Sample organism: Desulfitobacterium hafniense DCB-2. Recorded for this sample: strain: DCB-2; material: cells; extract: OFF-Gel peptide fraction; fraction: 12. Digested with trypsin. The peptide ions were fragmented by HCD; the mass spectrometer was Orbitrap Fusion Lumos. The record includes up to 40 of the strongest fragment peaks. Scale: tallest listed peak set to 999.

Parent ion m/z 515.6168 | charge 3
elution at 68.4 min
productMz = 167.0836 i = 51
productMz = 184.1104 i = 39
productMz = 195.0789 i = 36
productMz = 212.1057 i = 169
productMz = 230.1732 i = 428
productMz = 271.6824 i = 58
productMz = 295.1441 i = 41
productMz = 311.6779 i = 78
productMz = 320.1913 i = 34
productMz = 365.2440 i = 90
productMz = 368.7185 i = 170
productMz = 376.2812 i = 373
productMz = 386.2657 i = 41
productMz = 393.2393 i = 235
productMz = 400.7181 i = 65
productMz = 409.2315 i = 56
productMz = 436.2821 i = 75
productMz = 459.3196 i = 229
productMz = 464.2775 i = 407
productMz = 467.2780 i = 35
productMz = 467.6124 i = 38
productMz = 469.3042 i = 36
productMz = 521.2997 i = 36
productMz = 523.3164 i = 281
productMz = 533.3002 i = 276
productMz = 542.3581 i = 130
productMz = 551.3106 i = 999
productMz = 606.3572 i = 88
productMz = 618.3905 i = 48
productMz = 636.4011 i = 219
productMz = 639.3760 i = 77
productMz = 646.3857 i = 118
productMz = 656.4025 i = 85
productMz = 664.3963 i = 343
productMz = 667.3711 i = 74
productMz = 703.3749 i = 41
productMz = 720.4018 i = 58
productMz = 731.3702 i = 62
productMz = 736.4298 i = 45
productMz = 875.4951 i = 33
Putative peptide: [TMT6plex]-YASLPNM[Oxidation]M[Oxidation]K[TMT6plex] (firm)
Modifications: a TMT 6/10/11-plex tag on the N-terminus, oxidation on M7, oxidation on M8 and a TMT 6/10/11-plex tag on K9
Elemental formula: C62[13C]8H115N13[15N]2O19S2
Calculated mass: 1543.8144 Da
Error: +9.1 ppm
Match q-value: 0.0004
Protein: Electron transfer flavoprotein small subunit (Dhaf_2776, B8FX81)
Species: Desulfitobacterium hafniense
Observed mass: 1543.829 Da
What each peak is: 376.2812 y1; 523.3164 y2; 393.2393 b1; 464.2775 b2; 551.3106 b3; 664.3963 b4; 875.4951 b6; 459.3196 y2-CH4SO; 606.3572 y3-CH4SO; 720.4018 y4-CH4SO; 533.3002 b3-H2O; 646.3857 b4-H2O; 365.2440 a1; 436.2821 a2; 636.4011 a4; 184.1104 int(PN-CO); 212.1057 int(PN); 230.1732 tag ion